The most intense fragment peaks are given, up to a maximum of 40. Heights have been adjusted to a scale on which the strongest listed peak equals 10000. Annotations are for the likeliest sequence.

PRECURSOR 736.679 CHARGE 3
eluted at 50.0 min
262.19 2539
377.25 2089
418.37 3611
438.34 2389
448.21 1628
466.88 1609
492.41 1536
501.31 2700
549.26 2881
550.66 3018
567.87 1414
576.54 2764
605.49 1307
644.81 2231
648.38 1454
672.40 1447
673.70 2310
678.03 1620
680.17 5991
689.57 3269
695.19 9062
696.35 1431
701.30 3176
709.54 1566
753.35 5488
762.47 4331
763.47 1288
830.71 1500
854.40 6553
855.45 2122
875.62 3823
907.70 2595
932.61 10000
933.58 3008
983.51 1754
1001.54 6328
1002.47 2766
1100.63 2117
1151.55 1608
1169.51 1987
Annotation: 262.19 y2, 377.25 y3, 418.37 b1, 438.34 b5^2, 448.21 y4, 466.88 b6^2, 549.26 y5, 648.38 b3, 678.03 b9^2, 696.35 y6, 753.35 y7, 762.47 b4, 763.47 b4 iso1, 830.71 b12^2, 854.40 y8, 855.45 y8 iso1, 875.62 b5, 907.70 b14-H2O^2, 932.61 b6, 933.58 b6 iso1
Shortlist:
* [iTRAQ8plex]-ITENIGC[Carbamidomethyl]VM[Dioxidation]TGM[Oxidation]TADSR 0.90
Share of listed intensity explained: 51% | Backbone bonds with an ion: 12 of 16 | Protein match: Proteasome subunit alpha type-6 (Psma6, P60901) | Neutral mass: 2207.015 Da | Stretches of unproven order: T2-E3, C7-M9, S16-R17

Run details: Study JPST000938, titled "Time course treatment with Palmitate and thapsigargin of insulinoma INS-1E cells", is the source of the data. Organism: Rattus rattus. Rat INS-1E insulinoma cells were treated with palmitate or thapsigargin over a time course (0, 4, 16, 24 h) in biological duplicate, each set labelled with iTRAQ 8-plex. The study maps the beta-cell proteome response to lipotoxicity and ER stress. Sample conditions: material: INS-1E insulinoma cells; strain: INS-1E. Proteolytic enzyme: trypsin. The peptide ions were fragmented by CID; the mass spectrometer was LTQ Orbitrap Velos. Fragment masses are of low resolution, good to about 0.5 m/z.